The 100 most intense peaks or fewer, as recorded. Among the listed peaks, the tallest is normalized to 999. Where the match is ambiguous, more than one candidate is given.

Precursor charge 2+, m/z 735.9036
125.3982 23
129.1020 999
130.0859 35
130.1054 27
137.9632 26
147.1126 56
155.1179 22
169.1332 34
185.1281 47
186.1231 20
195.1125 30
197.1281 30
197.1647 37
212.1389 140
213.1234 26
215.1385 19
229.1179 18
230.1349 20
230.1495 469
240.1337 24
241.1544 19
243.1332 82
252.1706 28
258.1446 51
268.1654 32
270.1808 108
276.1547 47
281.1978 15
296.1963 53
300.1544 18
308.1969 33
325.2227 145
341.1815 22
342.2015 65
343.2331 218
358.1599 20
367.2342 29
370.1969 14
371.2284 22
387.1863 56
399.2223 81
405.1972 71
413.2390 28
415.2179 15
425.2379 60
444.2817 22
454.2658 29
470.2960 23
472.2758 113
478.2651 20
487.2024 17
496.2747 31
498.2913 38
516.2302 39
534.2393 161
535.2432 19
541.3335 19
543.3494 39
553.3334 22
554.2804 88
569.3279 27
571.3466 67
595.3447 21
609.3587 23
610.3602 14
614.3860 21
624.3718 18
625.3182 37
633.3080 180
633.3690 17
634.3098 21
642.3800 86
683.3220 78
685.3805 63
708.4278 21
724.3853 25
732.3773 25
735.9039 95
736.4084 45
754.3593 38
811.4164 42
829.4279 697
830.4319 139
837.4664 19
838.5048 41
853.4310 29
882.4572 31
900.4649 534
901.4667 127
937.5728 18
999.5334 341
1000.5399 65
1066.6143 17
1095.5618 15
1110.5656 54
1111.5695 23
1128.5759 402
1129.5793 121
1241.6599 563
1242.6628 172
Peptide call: TKLEVAPVVEEEK [0.99]
Precursor error: -3.5 ppm; Matched intensity: 89%; Bond coverage: 12 of 12; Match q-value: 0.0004; Protein: Biotin carboxyl carrier protein of acetyl-CoA carboxylase (AXG93_3932s1090, A0A176VKB0); Organism: Marchantia polymorpha; Order not fixed by the main ion series: none
Fragment annotation: 129.10 [y1-H2O], 130.09 [y1-NH3], 130.11 [y1-H2O M+1], 147.11 [y1], 169.13 [internal PV-CO], 197.13 [internal PV], 212.14 [b2-H2O], 213.12 [b2-NH3], 215.14 [internal LE-CO], 229.12 [internal EV], 230.15 [b2], 243.13 [internal LE], 258.14 [y2-H2O], 268.17 [internal VAP], 276.15 [y2], 296.20 [internal PVV], 300.15 [internal EVA], 325.22 [b3-H2O], 342.20 [internal LEV], 343.23 [b3], 358.16 [internal VEE], 367.23 [internal VAPV], 371.23 [internal KLE], 387.19 [y3-H2O], 405.20 [y3], 413.24 [internal LEVA], 415.22 [y7++], 425.24 [internal PVVE], 444.28 [a4], 454.27 [b4-H2O], 470.30 [internal KLEV], 472.28 [b4], 487.20 [internal VEEE], 516.23 [y4-H2O], 534.24 [y4], 535.24 [y4 M+1], 543.35 [a5], 553.33 [b5-H2O], 554.28 [internal PVVEE], 571.35 [b5], 614.39 [a6], 624.37 [b6-H2O], 633.31 [y5], 634.31 [y5 M+1], 642.38 [b6], 683.32 [internal PVVEEE], 685.38 [y12++], 732.38 [y6], 735.90 [parent++], 736.41 [parent++ M+1], 811.42 [y7-H2O], 829.43 [y7], 830.43 [y7 M+1], 838.50 [b8], 882.46 [y8-H2O], 900.46 [y8], 901.47 [y8 M+1], 937.57 [b9], 999.53 [y9], 1000.54 [y9 M+1], 1066.61 [b10], 1110.57 [y10-H2O], 1111.57 [y10-H2O M+1], 1128.58 [y10], 1129.58 [y10 M+1], 1241.66 [y11], 1242.66 [y11 M+1]

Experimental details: This one is from Marchantia polymorpha. For digestion, trypsin was used. Instrument: Orbitrap Exploris 480; fragmentation: HCD.